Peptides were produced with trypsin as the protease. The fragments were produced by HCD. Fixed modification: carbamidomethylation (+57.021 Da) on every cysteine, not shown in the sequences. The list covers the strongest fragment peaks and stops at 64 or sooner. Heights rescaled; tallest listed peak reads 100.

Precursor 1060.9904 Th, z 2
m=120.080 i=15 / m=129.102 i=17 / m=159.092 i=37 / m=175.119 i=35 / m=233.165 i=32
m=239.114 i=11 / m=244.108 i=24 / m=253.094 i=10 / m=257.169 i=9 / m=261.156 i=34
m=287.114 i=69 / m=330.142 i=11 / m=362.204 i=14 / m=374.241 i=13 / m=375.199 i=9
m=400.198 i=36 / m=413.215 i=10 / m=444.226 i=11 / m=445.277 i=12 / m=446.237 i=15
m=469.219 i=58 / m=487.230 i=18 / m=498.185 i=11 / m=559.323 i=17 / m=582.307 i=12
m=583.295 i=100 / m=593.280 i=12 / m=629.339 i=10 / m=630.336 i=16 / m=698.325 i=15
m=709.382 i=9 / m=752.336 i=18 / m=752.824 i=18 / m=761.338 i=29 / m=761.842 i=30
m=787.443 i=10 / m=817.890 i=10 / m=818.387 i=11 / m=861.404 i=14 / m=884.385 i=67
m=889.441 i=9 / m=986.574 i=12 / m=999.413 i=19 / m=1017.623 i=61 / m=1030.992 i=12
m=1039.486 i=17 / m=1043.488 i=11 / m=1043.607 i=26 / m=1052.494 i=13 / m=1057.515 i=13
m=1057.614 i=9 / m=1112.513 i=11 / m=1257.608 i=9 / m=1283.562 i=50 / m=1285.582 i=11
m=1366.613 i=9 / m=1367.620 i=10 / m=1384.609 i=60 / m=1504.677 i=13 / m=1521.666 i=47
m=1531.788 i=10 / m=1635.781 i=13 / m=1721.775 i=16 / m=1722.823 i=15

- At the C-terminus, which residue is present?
  Arginine (R)

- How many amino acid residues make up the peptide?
  Peptide length = 19 residues.

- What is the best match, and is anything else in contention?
  (+43.01)-GWLSLHTGNLDGEDHAAER, probability 99%

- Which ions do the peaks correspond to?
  {"175.119": "y1", "375.199": "y3", "446.237": "y4", "583.295": "y5", "698.325": "y6", "884.385": "y8", "999.413": "y9", "1283.562": "y12", "1384.609": "y13", "1521.666": "y14", "761.338": "y14^2+", "1721.775": "y16", "861.404": "y16^2+", "287.114": "b2", "400.198": "b3", "487.230": "b4", "752.336": "y14-H2O^2+", "752.824": "y14-NH3^2+", "469.219": "b4-H2O", "582.307": "b5-H2O", "239.114": "int(HT)", "253.094": "int(DH)", "159.092": "imm W", "761.842": "y14^2+ M+1"}

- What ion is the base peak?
  Ion y5 is the peak at m/z 583.295: the last 5 residues (HAAER), charge 1+.

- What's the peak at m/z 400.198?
  m/z 400.198 is identified as b3, representing the first 3 residues (GWL), charge 1+.

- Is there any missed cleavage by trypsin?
  No missed cleavages.